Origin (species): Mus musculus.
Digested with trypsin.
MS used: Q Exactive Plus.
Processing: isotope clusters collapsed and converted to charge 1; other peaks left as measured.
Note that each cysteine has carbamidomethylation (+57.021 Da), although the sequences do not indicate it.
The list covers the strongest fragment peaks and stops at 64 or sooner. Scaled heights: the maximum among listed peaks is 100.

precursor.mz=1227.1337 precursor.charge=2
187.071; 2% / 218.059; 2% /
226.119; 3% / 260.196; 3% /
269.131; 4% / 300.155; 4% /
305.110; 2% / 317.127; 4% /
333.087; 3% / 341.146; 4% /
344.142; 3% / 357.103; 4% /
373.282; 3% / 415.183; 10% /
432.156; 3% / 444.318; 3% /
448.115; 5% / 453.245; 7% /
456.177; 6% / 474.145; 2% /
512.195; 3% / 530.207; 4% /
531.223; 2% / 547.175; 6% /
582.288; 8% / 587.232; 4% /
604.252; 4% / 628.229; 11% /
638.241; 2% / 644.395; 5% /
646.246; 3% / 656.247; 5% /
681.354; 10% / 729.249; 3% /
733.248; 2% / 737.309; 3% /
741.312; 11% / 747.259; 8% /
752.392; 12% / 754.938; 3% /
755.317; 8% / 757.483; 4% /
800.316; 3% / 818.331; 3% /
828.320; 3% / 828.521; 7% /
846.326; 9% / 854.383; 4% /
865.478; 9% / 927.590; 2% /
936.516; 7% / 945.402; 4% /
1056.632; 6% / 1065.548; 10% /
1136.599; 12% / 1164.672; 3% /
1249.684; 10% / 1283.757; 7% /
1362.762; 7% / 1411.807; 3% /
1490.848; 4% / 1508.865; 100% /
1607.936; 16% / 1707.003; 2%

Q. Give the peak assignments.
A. y16 1508.865; y17 1607.936; b4 415.183; b8 846.326; b7 747.259; y8 828.521; y13 1283.757; int(PGAGAV) 453.245; y10 1056.632; int(DDGC) 448.115; y6 644.395; b9 945.402; b5 530.207; y7 757.483; int(GCV) 317.127; y16-H2O 1490.848; b6 587.232; b3 300.155; y16++ 754.938; b7-H2O 729.249; int(DGC) 333.087; b8-H2O 828.320; y4 444.318; int(DGCV) 432.156; y15 1411.807; b5-H2O 512.195; int(PGA) 226.119; y3 373.282; y2 260.196; a8 818.331; b2 187.071; int(GC) 218.059; y9 927.590; y18 1707.003

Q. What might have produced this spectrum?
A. N[Deamidated]AIDDGCVVPGAGAVEVALAEALIK [high]

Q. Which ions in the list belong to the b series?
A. b2, b3, b4, b5, b6, b7, b8 and b9.

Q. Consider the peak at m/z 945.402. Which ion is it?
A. m/z 945.402, ion b9, the first 9 residues (NAIDDGCVV), charge 1+.

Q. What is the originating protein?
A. T-complex protein 1 subunit zeta (Cct6a, P80317), residues 400 to 424.

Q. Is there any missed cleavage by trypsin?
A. No, none.